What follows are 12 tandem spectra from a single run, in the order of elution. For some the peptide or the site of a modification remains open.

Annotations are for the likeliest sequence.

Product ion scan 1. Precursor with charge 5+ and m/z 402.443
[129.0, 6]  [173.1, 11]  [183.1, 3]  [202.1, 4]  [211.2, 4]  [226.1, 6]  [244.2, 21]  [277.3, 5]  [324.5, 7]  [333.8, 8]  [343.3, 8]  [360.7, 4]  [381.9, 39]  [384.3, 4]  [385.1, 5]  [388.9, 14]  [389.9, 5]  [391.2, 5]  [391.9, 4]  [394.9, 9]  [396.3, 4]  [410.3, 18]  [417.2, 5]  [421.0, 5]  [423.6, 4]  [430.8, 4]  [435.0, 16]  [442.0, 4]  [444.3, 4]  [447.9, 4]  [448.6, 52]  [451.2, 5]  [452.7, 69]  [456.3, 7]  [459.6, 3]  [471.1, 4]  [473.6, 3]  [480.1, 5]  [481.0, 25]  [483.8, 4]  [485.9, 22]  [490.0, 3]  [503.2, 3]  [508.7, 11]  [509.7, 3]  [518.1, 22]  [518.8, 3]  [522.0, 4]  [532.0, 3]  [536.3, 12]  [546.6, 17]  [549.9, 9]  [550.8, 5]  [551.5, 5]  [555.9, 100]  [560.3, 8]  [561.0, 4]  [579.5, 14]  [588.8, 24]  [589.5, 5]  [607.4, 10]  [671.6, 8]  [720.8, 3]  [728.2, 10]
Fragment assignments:
| m/z | ion |
|---|---|
| 244.2 | y2 |
| 343.3 | y3 |
| 456.3 | y4 |
| 728.2 | y12^2 |
| 485.9 | y12^3 |
| 607.4 | b10^2 |
| 518.1 | b13^3 |
| 555.9 | b14^3 |
| 588.8 | b15^3 |
| 536.3 | b5-17 |
| 173.1 | a2 |
Suggested sequence: SLKSHFRDELKPLLVPK via the M+1 peak
Confidence in the match: 99%
Other candidates: none in contention
Modifications: none
Formula: C93H155N25O24
Theoretical neutral mass: 2006.1677 Da
Measured neutral mass: 2007.179 Da (M+1 peak)
Residues whose order the peaks leave open: S1-H5, F6-L10, K11-L13, P16-K17

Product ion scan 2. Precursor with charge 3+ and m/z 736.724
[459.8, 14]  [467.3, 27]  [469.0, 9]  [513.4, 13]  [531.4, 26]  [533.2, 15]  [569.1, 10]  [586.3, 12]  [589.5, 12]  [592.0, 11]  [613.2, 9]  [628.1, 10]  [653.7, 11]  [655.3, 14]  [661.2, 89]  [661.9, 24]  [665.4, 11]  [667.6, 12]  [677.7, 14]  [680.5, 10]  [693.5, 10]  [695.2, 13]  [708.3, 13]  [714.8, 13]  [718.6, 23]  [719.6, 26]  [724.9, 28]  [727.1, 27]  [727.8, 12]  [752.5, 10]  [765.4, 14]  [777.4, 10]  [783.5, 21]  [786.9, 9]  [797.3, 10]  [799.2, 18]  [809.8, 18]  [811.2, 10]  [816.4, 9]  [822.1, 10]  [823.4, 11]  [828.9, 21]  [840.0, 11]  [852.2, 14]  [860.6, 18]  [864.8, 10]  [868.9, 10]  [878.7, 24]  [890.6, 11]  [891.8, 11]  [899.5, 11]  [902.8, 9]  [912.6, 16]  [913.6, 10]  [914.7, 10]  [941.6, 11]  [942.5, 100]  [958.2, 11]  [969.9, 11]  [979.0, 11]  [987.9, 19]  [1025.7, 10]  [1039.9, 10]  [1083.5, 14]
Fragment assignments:
| m/z | ion |
|---|---|
| 589.5 | y5 |
| 783.5 | y7 |
| 912.6 | y8 |
| 1025.7 | y9 |
| 752.5 | b6 |
| 1083.5 | b9 |
| 592.0 | b10^2 |
| 913.6 | y8 iso1 |
Suggested sequence: RFEGYVTTEVLEGHLKNSK via the M+1 peak
Confidence in the match: 99%
Other candidates: none in contention
Modifications: none
Formula: C98H155N27O31
Theoretical neutral mass: 2206.1382 Da
Measured neutral mass: 2207.150 Da (M+1 peak)
Residues whose order the peaks leave open: R1-V6, T7-E9, G13-H14, L15-K19

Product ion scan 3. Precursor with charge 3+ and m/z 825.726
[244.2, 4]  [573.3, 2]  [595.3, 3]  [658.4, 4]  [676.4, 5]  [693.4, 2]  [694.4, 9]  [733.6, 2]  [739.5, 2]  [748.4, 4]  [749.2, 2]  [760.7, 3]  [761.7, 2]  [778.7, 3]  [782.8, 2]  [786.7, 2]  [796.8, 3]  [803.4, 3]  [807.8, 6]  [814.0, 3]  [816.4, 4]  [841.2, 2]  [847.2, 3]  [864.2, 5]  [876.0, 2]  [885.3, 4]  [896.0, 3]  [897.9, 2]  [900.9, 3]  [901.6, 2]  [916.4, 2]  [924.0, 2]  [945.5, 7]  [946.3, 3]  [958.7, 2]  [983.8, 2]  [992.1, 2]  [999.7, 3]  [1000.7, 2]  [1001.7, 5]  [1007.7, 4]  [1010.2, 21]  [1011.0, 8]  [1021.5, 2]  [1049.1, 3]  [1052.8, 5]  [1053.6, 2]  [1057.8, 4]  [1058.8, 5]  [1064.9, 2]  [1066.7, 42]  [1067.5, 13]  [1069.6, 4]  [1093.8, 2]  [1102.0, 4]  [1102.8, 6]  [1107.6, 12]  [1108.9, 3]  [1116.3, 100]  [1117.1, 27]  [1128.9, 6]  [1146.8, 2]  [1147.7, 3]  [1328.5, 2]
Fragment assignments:
| m/z | ion |
|---|---|
| 244.2 | y2 |
| 748.4 | y6 |
| 1328.5 | b12 |
| 945.5 | b16^2 |
| 1010.2 | b17^2 |
| 1066.7 | b18^2 |
| 1116.3 | b19^2 |
| 694.4 | y11-18^2 |
| 749.2 | y6 iso1 |
Suggested sequence: SMTSGRGTYQMQFNHYEIVPK via the M+1 peak
Confidence in the match: 50%
Other candidates: SMTSGRGTYQMQFN(deam)HYEIVPK - 40%
Either deamidation, or the instrument picked a heavier isotope.
Measured neutral mass: 2474.156 Da (M+1 peak)

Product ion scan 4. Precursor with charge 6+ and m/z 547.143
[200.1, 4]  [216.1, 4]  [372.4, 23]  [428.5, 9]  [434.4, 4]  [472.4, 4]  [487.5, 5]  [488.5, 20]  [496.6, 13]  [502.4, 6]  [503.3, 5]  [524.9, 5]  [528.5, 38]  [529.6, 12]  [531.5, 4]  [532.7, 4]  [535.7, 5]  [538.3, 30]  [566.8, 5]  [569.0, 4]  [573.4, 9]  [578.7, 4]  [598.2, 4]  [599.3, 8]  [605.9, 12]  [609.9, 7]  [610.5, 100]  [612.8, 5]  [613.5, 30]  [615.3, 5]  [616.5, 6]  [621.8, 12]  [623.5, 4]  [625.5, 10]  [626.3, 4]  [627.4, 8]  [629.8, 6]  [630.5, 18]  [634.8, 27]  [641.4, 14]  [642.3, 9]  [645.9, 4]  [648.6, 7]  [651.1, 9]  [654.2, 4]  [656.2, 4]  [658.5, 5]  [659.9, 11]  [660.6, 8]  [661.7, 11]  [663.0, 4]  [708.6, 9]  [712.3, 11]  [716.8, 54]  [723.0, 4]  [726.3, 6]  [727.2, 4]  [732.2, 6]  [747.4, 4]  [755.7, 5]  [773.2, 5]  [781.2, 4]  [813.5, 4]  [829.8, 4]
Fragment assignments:
| m/z | ion |
|---|---|
| 502.4 | y4 |
| 630.5 | y5 |
| 372.4 | y6^2 |
| 651.1 | y11^2 |
| 708.6 | y12^2 |
| 829.8 | y14^2 |
| 661.7 | y17^3 |
| 216.1 | b2 |
| 641.4 | b6 |
| 712.3 | b7 |
| 621.8 | b17^3 |
| 659.9 | b18^3 |
| 613.5 | y5-17 or a6 |
Suggested sequence: SQAKPEAKPTEKPINLEDQAKTELKEILK via the M+1 peak
Confidence in the match: 75%
Other candidates: SQAKPEAKPTEKPIN(deam)LEDQAKTELKEILK - 15%
Either deamidation, or the instrument picked a heavier isotope.
Measured neutral mass: 3276.814 Da (M+1 peak)

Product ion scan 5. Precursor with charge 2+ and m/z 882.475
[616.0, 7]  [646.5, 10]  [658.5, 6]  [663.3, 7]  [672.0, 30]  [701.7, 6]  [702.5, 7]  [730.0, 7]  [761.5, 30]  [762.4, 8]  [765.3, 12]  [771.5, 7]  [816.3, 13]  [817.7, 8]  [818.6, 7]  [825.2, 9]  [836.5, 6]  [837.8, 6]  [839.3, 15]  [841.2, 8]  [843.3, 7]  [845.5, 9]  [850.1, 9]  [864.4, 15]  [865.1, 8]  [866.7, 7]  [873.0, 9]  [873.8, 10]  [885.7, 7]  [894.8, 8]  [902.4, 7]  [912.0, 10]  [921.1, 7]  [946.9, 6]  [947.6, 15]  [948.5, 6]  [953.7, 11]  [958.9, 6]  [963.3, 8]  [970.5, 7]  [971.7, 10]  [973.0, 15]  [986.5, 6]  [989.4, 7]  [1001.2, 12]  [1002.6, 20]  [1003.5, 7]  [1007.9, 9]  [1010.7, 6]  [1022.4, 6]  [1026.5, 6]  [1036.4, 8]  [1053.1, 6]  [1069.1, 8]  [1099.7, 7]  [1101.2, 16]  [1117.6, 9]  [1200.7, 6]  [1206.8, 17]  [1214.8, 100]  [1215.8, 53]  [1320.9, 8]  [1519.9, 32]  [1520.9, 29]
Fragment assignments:
| m/z | ion |
|---|---|
| 761.5 | y7 |
| 947.6 | y9 |
| 1117.6 | y11 |
| 1214.8 | y12 |
| 672.0 | y13^2 |
| 765.3 | y15^2 |
| 646.5 | b6 |
| 1002.6 | b10 |
| 1206.8 | b12 |
| 1519.9 | b15 |
| 1099.7 | y11-18 |
| 873.0 | precursor-18^2 |
| 762.4 | y7 iso1 |
| 948.5 | y9 iso1 |
| 1003.5 | b10 iso1 |
| 1215.8 | y12 iso1 |
| 1520.9 | b15 iso1 |
Suggested sequence: SFADKPGLADGFITVPK via the M+1 peak
Confidence in the match: 99%
Other candidates: none in contention
Modifications: none
Formula: C82H127N19O24
Theoretical neutral mass: 1761.9301 Da
Measured neutral mass: 1762.935 Da (M+1 peak)
Residues whose order the peaks leave open: S1-F2, A3-D4, G7-L8, A9-D10, G11-F12, I13-V15, P16-K17

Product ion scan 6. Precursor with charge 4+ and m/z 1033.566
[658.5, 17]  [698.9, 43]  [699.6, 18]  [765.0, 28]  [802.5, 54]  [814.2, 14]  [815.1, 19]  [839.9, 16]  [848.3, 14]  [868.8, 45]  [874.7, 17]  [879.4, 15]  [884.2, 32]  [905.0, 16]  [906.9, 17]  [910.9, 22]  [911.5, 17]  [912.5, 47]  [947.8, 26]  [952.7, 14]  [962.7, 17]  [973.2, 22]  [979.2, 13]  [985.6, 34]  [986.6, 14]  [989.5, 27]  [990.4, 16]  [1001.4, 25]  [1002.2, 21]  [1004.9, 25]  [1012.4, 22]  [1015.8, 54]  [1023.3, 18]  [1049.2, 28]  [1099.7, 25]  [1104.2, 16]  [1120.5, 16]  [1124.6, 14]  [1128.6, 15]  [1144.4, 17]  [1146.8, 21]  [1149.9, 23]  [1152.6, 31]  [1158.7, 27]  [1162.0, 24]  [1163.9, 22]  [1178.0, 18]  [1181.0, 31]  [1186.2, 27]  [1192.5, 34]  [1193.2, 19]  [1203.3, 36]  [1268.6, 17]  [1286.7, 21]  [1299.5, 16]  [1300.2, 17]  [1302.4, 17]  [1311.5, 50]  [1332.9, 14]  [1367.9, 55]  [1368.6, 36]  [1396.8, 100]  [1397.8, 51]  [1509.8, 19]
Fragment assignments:
| m/z | ion |
|---|---|
| 658.5 | y6 |
| 985.6 | y9 |
| 1099.7 | y10 |
| 1396.8 | y13 |
| 698.9 | y13^2 |
| 1509.8 | y14 |
| 699.6 | b6 |
| 868.8 | b15^2 |
| 1146.8 | b20^2 |
| 765.0 | b20^3 |
| 1203.3 | b21^2 |
| 802.5 | b21^3 |
| 1311.5 | b23^2 |
| 874.7 | b23^3 |
| 1367.9 | b24^2 |
| 1302.4 | b23-18^2 |
| 912.5 | b24^3 or b16^2 |
| 986.6 | y9 iso1 |
| 1397.8 | y13 iso1 |
Suggested sequence: EKLVTQQVQNVDPKQSEILNISEIPAENPTETPIISK via the M+1 peak
Confidence in the match: 50%
Other candidates: EKLVTQQVQN(deam)VDPKQSEILNISEIPAENPTETPIISK - 20%; EKLVTQQVQ(deam)NVDPKQSEILNISEIPAENPTETPIISK - 5%; EKLVTQQ(deam)VQNVDPKQSEILNISEIPAENPTETPIISK - 5%
Either deamidation, or the instrument picked a heavier isotope.
Measured neutral mass: 4130.235 Da (M+1 peak)

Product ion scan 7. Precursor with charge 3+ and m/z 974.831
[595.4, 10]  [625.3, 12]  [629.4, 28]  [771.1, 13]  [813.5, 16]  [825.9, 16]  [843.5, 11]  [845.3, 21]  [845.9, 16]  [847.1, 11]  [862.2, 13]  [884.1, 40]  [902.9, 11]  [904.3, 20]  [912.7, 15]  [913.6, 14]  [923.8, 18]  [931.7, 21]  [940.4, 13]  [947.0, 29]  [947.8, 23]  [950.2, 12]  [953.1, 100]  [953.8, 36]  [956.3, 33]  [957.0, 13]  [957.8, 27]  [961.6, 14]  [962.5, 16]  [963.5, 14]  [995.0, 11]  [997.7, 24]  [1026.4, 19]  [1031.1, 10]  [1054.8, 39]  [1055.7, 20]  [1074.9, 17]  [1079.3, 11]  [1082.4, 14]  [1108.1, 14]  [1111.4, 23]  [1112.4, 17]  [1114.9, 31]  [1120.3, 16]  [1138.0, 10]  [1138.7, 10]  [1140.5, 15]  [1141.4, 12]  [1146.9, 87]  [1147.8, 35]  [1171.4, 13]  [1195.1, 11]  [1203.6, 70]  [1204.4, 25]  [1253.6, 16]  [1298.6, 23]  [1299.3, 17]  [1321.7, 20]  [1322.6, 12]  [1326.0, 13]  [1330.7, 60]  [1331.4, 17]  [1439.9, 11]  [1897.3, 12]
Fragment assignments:
| m/z | ion |
|---|---|
| 1140.5 | y9 |
| 1253.6 | y10 |
| 884.1 | y16^2 |
| 997.7 | y18^2 |
| 1054.8 | y19^2 |
| 1146.9 | y21^2 |
| 1203.6 | y22^2 |
| 629.4 | b6 |
| 813.5 | b8 |
| 1079.3 | b21^2 |
| 1330.7 | b25^2 |
| 825.9 | b17-18^2 |
| 1321.7 | b25-18^2 |
| 1141.4 | y9 iso1 |
Suggested sequence: ANSDKIALN(deam)NIGAVTNALDLM(ox)MEKDSR via the M+1 peak
Confidence in the match: 40%
Other candidates: ANSDKIALNNIGAVTN(deam)ALDLM(ox)MEKDSR via the M+1 peak - 25%; ANSDKIALNN(deam)IGAVTNALDLM(ox)MEKDSR via the M+1 peak - 20%
Measured neutral mass: 2921.471 Da (M+1 peak)

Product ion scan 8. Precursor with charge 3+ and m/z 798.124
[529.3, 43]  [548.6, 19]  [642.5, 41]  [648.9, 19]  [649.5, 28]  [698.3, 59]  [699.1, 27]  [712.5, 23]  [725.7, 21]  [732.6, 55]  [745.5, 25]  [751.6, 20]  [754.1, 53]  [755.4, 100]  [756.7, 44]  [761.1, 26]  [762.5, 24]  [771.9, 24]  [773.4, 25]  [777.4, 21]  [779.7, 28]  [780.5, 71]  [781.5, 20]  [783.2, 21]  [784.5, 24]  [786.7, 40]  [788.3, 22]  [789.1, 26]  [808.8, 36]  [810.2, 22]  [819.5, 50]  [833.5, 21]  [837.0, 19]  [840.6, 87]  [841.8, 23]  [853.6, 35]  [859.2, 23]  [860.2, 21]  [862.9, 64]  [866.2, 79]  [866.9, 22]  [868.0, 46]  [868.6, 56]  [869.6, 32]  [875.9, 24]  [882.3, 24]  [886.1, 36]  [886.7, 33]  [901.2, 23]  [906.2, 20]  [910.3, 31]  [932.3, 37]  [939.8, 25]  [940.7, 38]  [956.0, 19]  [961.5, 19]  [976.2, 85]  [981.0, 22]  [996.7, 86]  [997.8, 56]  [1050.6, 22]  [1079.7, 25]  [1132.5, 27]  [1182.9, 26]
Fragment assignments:
| m/z | ion |
|---|---|
| 529.3 | y5 |
| 642.5 | y6 |
| 755.4 | y7 |
| 868.6 | y8 |
| 996.7 | y9 |
| 548.6 | y10^2 |
| 840.6 | y15^2 |
| 1132.5 | y22^2 |
| 712.5 | b8 |
| 940.7 | b10 |
| 1182.9 | b12 |
| 648.9 | b13^2 |
| 698.3 | b14^2 |
| 762.5 | b15^2 |
| 875.9 | b17^2 |
| 932.3 | b18^2 |
| 1079.7 | b21^2 |
| 810.2 | b16-18^2 |
| 869.6 | y8 iso1 |
| 997.8 | y9 iso1 |
Suggested sequence: KGGSVGLLNNLENVQIILSAHSK via the M+1 peak
Confidence in the match: 90%
Other candidates: none in contention
Modifications: none
Formula: C104H179N31O33
Theoretical neutral mass: 2390.3282 Da
Measured neutral mass: 2391.350 Da (M+1 peak)
Residues whose order the peaks leave open: G2-L8, L11-E12, S19-H21, S22-K23

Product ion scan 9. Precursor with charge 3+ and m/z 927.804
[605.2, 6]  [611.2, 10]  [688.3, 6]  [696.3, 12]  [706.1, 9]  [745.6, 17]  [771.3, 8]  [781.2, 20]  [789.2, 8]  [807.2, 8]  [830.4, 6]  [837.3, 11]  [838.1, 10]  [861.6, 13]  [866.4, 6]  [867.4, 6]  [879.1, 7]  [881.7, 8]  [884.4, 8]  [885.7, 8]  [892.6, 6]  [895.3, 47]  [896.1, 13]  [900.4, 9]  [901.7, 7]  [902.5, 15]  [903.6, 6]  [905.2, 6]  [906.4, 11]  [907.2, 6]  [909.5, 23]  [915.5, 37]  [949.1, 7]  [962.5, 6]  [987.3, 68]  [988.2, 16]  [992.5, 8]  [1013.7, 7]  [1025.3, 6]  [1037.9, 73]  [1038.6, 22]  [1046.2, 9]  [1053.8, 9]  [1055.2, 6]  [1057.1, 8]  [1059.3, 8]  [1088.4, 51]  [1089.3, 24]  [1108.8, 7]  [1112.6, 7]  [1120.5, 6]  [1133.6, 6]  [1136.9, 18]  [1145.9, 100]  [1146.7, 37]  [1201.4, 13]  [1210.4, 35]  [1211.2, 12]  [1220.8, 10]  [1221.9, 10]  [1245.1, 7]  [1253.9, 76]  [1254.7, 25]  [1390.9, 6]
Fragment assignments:
| m/z | ion |
|---|---|
| 861.6 | y8 |
| 1133.6 | y11 |
| 1220.8 | y12 |
| 611.2 | y12^2 |
| 1390.9 | y14 |
| 696.3 | y14^2 |
| 745.6 | y15^2 |
| 781.2 | y16^2 |
| 837.3 | y17^2 |
| 895.3 | y18^2 |
| 987.3 | y20^2 |
| 1037.9 | y21^2 |
| 1088.4 | y22^2 |
| 1145.9 | y23^2 |
| 1210.4 | y24^2 |
| 1253.9 | y25^2 |
| 605.2 | b6 |
| 706.1 | b7 |
| 867.4 | b18^2 |
| 1136.9 | y23-18^2 |
| 688.3 | b7-18 |
| 789.2 | b8-18 |
| 807.2 | b8 or y24^3 |
| 1201.4 | b12-18 or y24-18^2 |
Suggested sequence: SGESEDTTIADLAVAVSSGQIKTGSLSR via the M+2 peak
Confidence in the match: 80%
Other candidates: SGESEDTTIADLAVAVSSGQ(deam)IKTGSLSR via the M+1 peak - 15%
Either deamidation, or the instrument picked a heavier isotope.
Measured neutral mass: 2780.390 Da (M+2 peak)

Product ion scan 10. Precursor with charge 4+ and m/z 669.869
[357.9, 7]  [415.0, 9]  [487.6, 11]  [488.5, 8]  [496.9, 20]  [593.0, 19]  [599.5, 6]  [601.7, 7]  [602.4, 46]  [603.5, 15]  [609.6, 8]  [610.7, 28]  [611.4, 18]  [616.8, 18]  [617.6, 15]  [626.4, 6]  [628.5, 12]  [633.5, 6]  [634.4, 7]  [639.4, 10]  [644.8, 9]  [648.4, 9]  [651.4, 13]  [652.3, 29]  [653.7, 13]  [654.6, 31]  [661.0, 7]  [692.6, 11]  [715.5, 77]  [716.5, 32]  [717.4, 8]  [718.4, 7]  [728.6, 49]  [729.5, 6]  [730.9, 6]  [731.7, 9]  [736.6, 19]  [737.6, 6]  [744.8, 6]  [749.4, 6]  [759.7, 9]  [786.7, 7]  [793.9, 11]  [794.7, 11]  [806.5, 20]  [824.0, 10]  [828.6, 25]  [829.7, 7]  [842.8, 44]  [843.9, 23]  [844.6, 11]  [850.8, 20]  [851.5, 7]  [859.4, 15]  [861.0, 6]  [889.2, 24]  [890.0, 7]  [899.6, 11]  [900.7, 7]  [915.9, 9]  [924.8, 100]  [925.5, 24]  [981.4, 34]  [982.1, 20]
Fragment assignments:
| m/z | ion |
|---|---|
| 487.6 | y4 |
| 602.4 | y5 |
| 715.5 | y6 |
| 828.6 | y7 |
| 415.0 | y7^2 |
| 899.6 | y8 |
| 728.6 | y13^2 |
| 842.8 | y15^2 |
| 496.9 | b8^2 |
| 889.2 | b15^2 |
| 924.8 | b16^2 |
| 981.4 | b17^2 |
| 654.6 | b17^3 |
| 603.5 | y5 iso1 |
| 716.5 | y6 iso1 |
| 829.7 | y7 iso1 |
| 900.7 | y8 iso1 |
Suggested sequence: PKYEIM(ox)TILDPKAEMAIIDNLLK via the M+1 peak
Confidence in the match: 85%
Other candidates: PKYEIMTILDPKAEM(ox)AIIDNLLK via the M+1 peak - 15%
The site of the modification is ambiguous.
Modifications: oxidation on M6
Formula: C121H203N27O36S2
Theoretical neutral mass: 2674.4325 Da
Measured neutral mass: 2675.447 Da (M+1 peak)
Residues whose order the peaks leave open: P1-I8, L9-D10, P11-M15, N20-K23

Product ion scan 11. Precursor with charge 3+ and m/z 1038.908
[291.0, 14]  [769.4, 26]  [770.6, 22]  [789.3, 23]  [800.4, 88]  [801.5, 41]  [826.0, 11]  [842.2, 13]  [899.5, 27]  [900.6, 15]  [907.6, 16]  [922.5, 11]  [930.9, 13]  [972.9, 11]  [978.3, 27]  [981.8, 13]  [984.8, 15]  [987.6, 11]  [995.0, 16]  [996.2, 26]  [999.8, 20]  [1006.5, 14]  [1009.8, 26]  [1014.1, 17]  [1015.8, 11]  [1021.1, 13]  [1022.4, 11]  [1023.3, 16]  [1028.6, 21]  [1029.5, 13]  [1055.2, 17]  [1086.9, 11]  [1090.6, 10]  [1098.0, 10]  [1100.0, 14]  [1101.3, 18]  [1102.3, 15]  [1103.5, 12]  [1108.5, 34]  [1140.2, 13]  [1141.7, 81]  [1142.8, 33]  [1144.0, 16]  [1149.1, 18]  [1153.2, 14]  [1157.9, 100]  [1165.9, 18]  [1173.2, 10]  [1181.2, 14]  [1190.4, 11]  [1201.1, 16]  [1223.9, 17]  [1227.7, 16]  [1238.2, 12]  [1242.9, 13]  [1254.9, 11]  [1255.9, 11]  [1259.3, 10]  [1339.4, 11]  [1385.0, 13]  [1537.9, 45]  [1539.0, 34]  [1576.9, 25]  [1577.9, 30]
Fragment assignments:
| m/z | ion |
|---|---|
| 800.4 | y7 |
| 899.5 | y8 |
| 1028.6 | y9 |
| 1141.7 | y10 |
| 1254.9 | y11 |
| 1537.9 | y14 |
| 769.4 | y14^2 |
| 826.0 | y15^2 |
| 1577.9 | b15 |
| 930.9 | b18^2 |
| 987.6 | b19^2 |
| 1108.5 | b21^2 |
| 1157.9 | b22^2 |
| 1385.0 | b26^2 |
| 801.5 | y7 iso1 |
| 900.6 | y8 iso1 |
| 1029.5 | y9 iso1 |
| 1142.8 | y10 iso1 |
| 1255.9 | y11 iso1 |
| 1539.0 | y14 iso1 |
Suggested sequence: KVGMSQ(deam)LFTTEGIAIPVSIIEVPENIVTK
Confidence in the match: 70%
Other candidates: none in contention
Measured neutral mass: 3113.702 Da

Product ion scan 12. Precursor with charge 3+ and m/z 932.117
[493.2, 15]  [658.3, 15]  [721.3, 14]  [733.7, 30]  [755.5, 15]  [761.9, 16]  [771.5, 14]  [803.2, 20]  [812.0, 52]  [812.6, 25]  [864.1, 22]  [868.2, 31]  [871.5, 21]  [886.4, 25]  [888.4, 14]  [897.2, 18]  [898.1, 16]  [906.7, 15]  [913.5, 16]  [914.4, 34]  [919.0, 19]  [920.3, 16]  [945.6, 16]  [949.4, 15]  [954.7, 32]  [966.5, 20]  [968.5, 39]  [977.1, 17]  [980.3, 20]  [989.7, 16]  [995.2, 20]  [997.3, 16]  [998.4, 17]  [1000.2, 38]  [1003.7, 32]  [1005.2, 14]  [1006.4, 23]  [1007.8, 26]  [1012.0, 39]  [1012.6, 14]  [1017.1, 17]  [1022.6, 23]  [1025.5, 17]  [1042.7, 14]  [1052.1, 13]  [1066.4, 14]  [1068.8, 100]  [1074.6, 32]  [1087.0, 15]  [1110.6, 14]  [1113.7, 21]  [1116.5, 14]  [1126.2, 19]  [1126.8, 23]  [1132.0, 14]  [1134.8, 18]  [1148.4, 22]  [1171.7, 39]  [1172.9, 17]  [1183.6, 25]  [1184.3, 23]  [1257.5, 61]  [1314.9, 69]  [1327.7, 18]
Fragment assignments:
| m/z | ion |
|---|---|
| 658.3 | y5 |
| 771.5 | y6 |
| 886.4 | y7 |
| 1171.7 | y10 |
| 1327.7 | y12 |
| 1074.6 | b9 |
| 812.0 | b14^2 |
| 954.7 | b17^2 |
| 1012.0 | b18^2 |
| 1068.8 | b19^2 |
| 1126.2 | b20^2 |
| 1183.6 | b21^2 |
| 1257.5 | b22^2 |
| 1314.9 | b23^2 |
| 803.2 | b14-18^2 |
Suggested sequence: NFKLDDDLLKYTGVGDIDIDDFDF via the M+1 peak
Confidence in the match: 99%
Other candidates: none in contention
Modifications: none
Formula: C127H185N27O44
Theoretical neutral mass: 2792.3069 Da
Measured neutral mass: 2793.329 Da (M+1 peak)
Residues whose order the peaks leave open: N1-L9, K10-T12, G13-V14, G15-I17

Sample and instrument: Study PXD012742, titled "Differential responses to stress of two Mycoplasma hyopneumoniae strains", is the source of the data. Organisms in this study: Mesomycoplasma hyopneumoniae J and Mesomycoplasma hyopneumoniae 7448. Conditions of this sample: strain: 7448; treatment: control (no stress). Protease for the digest: trypsin. Run on LTQ Orbitrap Elite, fragmented with CID. MS2 resolution: low (0.5 m/z tolerance).